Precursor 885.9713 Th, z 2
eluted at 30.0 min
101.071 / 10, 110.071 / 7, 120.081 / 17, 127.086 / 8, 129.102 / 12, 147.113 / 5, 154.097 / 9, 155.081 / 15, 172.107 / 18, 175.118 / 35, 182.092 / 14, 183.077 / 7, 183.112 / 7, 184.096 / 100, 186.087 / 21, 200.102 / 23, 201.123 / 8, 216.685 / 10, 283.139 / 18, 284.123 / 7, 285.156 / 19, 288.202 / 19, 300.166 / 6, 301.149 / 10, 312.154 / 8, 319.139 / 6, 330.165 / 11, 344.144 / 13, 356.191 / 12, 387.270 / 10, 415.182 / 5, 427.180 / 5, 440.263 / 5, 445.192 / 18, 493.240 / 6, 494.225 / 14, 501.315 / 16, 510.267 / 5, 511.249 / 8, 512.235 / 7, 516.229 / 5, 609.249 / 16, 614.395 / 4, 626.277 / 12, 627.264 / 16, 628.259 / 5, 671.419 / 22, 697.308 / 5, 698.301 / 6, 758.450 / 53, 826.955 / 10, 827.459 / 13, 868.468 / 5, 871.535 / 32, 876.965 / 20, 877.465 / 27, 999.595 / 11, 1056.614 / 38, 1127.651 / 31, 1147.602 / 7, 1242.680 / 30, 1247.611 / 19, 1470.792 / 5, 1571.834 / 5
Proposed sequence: QATK[Succinyl]DAGQISGLNVLR (99%)
PTMs: succinylation on K4; Theoretical neutral mass: 1769.9272 Da; Share of listed intensity explained: 67%; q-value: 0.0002; From protein: Stress-70 protein, mitochondrial (Hspa9, P38647); Position in protein: 203-218
Ions assigned: 758.450 (y_7); 1056.614 (y_10); 175.118 (y_1); 871.535 (y_8); 1127.651 (y_11); 1242.680 (y_12); 877.465 (parent-H2O++ M+1); 200.102 (b_2); 671.419 (y_6); 186.087 (int(GQ)); 876.965 (parent-H2O++); 285.156 (int(GLN)); 288.202 (y_2); 283.139 (b_3-H2O); 172.107 (a_2); 445.192 (int(TK[Succinyl]D)); 627.264 (b_5-NH3); 501.315 (y_4); 182.092 (b_2-H2O); 344.144 (int(K[Succinyl]D)); 626.277 (b_5-H2O); 330.165 (int(TK[Succinyl])); 999.595 (y_9); 301.149 (b_3); 101.071 (a_1); 387.270 (y_3); 201.123 (int(IS)); 312.154 (int(TK[Succinyl]-H2O)); 511.249 (b_4-H2O); 284.123 (b_3-NH3); 183.077 (b_2-NH3); 512.235 (b_4-NH3); 183.112 (int(IS-H2O)); 698.301 (b_6-NH3); 427.180 (int(TK[Succinyl]D-H2O)); 1470.792 (y_13); 1571.834 (y_14); 697.308 (b_6-H2O); 415.182 (int(K[Succinyl]DA)); 516.229 (int(ATK[Succinyl]D)); 614.395 (y_5)

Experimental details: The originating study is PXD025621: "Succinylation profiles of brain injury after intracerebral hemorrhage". Sampled organism(s): Mus musculus. The study asks how lysine succinylation of brain proteins changes after intracerebral hemorrhage in mice. Hemorrhage was induced by collagenase injection into the left striatum, with saline-injected sham controls. Brain tissue was taken 3 days later for label-free quantitative succinylproteomics, with three biological replicates per group. Conditions of this sample: strain: C57BL/6; material: brain tissue; treatment: sham (saline injection); time: 3 days after surgery; extract: succinyllysine-enriched peptides. Protease used: trypsin. Setup: Q Exactive HF, HCD.